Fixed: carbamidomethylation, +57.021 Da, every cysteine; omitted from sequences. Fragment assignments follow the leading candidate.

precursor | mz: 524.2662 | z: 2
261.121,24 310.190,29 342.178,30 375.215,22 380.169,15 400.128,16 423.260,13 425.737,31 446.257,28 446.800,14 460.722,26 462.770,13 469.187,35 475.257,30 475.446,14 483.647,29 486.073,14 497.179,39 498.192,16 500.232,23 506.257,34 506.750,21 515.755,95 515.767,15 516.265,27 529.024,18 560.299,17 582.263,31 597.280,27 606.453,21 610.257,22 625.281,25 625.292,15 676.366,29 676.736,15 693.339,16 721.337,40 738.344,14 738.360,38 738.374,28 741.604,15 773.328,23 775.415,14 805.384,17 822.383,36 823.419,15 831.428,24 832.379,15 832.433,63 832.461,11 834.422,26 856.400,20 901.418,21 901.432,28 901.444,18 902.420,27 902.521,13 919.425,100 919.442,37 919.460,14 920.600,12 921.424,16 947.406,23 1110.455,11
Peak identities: internal Y(+79.97)GV = 400.128, y3 = 423.260, b3 = 469.187, internal PY(+79.97)GV = 497.179, prec-NH3++ = 515.755, a5 = 597.280, b5 = 625.281, b6-NH3 = 721.337, b6 = 738.360, internal PY(+79.97)GVLY = 773.328, y6 = 822.383, b7 = 901.418, y7-NH3 = 902.420, y7 = 919.425
Candidates, best first:
1. KPY(+79.97)GVLYK | 0.99
Modified residues: phosphorylation on Y3; Monoisotopic mass: 1046.5202 Da; Precursor mass error: -2.2 ppm; Matched intensity: 33%; Protein: Ribosome production factor 2 homolog (RPF2, Q9H7B2); Species: Homo sapiens; Residues the ladder does not order: G4-V5

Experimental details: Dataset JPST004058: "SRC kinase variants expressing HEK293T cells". The biological source of the sample is Homo sapiens. Sample details: strain: HEK293T; material: cell lysate; extract: TiO2 phosphopeptide enrichment. Peptides were generated by digestion with trypsin.